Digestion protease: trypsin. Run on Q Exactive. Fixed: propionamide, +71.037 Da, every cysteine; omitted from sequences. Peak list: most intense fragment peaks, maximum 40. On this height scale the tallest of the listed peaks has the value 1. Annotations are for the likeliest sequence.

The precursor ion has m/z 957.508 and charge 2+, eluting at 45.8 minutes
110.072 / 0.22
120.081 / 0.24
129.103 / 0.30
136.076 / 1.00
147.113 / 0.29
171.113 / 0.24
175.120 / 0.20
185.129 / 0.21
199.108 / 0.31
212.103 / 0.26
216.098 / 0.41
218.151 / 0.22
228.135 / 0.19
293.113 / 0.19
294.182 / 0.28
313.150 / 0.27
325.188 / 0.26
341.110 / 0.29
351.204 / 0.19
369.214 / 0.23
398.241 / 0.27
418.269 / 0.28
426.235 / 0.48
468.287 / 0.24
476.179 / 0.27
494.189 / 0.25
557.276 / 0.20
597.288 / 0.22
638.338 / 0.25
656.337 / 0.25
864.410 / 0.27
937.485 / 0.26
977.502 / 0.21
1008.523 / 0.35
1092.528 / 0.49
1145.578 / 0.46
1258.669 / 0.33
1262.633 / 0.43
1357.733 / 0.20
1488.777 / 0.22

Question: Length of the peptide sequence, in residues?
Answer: It has 17 residues.

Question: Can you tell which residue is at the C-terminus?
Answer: Residue: lysine (K).

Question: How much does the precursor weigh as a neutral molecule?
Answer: 1913.001 Da. Working: subtract the proton mass 1.00728 from the m/z, then multiply by 2.

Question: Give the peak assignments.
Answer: 110.072 [imm(H)]; 120.081 [imm(F)]; 129.103 [y1-H2O]; 147.113 [y1]; 171.113 [a2]; 199.108 [b2]; 212.103 [internal PN]; 228.135 [internal NI]; 294.182 [y2]; 313.150 [b3]; 325.188 [internal PNI]; 398.241 [a4]; 426.235 [b4]; 557.276 [b5]; 638.338 [y5]; 656.337 [b6]; 937.485 [y8]; 1008.523 [y9]; 1145.578 [y10]; 1258.669 [y11]; 1357.733 [y12]; 1488.777 [y13]

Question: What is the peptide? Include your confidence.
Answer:
1) TPNIMVIHAGLECGLFK	high, 99%

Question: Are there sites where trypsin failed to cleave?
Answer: The peptide contains none.